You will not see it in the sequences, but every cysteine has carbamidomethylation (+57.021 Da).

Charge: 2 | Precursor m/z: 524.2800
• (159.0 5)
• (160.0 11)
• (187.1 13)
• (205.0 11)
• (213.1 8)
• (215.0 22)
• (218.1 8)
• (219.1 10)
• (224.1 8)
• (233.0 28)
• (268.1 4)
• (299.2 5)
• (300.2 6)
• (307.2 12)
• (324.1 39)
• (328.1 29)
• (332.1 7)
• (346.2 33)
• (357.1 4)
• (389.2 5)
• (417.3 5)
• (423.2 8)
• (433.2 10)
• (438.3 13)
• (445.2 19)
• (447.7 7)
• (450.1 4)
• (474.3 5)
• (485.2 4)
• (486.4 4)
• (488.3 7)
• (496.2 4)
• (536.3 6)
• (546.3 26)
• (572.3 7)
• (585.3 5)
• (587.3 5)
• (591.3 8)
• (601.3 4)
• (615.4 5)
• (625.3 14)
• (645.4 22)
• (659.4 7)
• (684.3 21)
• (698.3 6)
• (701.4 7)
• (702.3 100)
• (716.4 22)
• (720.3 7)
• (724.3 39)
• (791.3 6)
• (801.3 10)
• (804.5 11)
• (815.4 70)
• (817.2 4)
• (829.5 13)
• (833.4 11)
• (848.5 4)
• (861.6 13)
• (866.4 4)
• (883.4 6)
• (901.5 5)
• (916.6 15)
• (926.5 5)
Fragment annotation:
218.1,y2 +AK
445.2,y4 +VQ
645.4,y6 +EA
702.3,y7 +G
815.4,y8 +I
916.6,y9 +T
233.0,b2 +MT
901.5,b9
215.0,b2-H2O
585.3,b6-H2O
684.3,b7-H2O
883.4,b9-H2O
205.0,a2
328.1,b3-H2O or y3-H2O
346.2,y3 or b3
Peptide: MTIGEAVQAK 99%
PTMs: none | Elemental formula: C44H78N12O15S | Theoretical neutral mass: 1046.5430 Da | Error: +2.3 ppm | Share of listed intensity explained: 46% | Bond coverage: 7 of 9 | Precursor neutral mass: 1046.545 Da | Order not fixed by the main ion series: E5-A6, V7-Q8

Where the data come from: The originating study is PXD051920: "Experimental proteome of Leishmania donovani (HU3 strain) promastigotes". The material is from Leishmania donovani. Recorded for this sample: strain: HU3; material: promastigote cells; time: mid-logarithmic growth phase; medium: RPMI with 10% fetal bovine serum and hemin. The protease here was trypsin. The spectra were recorded on LTQ Orbitrap Velos. Fragment masses are of low resolution, good to about 0.5 m/z.